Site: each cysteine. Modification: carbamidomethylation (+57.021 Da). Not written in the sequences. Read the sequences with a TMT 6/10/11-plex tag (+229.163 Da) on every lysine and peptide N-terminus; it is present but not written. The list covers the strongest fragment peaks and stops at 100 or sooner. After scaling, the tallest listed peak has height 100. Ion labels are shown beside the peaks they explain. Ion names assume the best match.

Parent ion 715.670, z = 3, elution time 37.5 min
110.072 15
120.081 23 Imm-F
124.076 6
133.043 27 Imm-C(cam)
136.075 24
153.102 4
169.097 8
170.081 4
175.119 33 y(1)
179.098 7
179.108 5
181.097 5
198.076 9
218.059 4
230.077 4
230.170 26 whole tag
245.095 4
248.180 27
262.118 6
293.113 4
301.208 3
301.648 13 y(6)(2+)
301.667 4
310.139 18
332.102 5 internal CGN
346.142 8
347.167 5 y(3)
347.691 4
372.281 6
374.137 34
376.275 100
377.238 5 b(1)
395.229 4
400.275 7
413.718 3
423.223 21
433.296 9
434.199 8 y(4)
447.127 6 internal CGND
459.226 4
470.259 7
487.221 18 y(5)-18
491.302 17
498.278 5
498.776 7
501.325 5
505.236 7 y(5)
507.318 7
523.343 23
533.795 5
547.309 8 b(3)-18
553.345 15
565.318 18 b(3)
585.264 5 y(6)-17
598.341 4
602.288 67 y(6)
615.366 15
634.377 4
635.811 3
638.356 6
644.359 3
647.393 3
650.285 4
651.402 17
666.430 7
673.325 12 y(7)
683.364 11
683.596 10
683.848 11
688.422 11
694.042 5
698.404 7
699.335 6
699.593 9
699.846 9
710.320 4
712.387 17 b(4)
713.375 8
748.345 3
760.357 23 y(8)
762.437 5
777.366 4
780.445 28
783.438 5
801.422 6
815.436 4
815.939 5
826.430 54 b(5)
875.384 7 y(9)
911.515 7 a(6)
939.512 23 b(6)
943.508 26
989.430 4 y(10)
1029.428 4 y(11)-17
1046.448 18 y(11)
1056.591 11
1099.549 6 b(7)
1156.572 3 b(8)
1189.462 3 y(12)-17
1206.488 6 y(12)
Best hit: FSTFNLCGNDSAPASGDR
How sure: 99%
Mods: only the fixed ones; Molecular formula: C87[13C]4H138N25[15N]O32S; Intensity explained: 40%; Cleavages seen: 15 of 17; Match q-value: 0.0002; Stretches of unproven order: S2-T3, G16-D17

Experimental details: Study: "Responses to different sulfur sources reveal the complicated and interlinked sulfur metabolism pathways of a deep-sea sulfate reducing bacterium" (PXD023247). In terms of species, the sample is from Oceanidesulfovibrio marinus. Conditions of this sample: run type: fraction series; strain: CS1; material: cells. Protease for the digest: trypsin. How were the spectra acquired? On Q Exactive Plus, using HCD.